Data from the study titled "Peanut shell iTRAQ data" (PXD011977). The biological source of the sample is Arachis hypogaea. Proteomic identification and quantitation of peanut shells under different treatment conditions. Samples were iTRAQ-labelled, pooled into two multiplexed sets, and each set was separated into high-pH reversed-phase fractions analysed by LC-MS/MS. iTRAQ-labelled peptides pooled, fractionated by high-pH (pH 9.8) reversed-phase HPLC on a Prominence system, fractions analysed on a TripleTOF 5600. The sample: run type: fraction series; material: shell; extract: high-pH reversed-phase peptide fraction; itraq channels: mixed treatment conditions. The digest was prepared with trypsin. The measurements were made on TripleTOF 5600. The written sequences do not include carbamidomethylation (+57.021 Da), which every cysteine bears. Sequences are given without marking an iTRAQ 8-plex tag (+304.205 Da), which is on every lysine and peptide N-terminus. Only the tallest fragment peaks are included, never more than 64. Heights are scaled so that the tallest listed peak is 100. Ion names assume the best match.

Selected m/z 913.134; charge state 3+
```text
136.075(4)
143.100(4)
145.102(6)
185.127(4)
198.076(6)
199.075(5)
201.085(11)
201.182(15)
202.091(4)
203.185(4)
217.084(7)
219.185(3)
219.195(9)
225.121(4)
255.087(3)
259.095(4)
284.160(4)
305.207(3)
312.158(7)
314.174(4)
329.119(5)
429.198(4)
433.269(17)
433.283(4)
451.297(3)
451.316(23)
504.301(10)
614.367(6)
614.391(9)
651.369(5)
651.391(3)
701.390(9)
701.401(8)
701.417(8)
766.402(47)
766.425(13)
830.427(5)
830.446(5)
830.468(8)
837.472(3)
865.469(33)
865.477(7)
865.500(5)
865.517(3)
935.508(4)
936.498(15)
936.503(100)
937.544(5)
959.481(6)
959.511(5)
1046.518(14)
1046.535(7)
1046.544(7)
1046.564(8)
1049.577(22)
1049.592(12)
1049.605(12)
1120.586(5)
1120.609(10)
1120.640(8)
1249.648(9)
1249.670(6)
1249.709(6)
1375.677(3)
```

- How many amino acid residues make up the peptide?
  A total of 19 residues.

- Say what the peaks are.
  136.075 imm Y
185.127 int AI
199.075 int DT-H2O
201.085 int AE
202.091 int AE isotope
217.084 int DT
259.095 int EE
305.207 tag ion
314.174 int IAE
429.198 int AELD
433.269 b1
451.316 y1
504.301 b2
614.391 y2
651.369 b3
701.417 y3
766.402 b4
830.446 y4
837.472 a5
865.469 b5
936.503 b6
959.511 y5
1046.535 y6
1049.592 b7
1120.640 b8
1249.670 b9
1375.677 y9

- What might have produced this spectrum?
  1) QAFDVAIAELDTLSEESYK, firm, 99%

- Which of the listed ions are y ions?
  y1, y2, y3, y4, y5, y6 and y9.

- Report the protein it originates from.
  14-3-3 domain-containing protein (Ahy_B03g061710, A0A444ZRX6), residues 201 to 219; number of other genes with the same peptide: 1.

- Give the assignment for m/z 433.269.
  The annotation at m/z 433.269 is b1, which stands for the first residue (Q), charge 1+.

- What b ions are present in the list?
  b1, b2, b3, b4, b5, b6, b7, b8 and b9.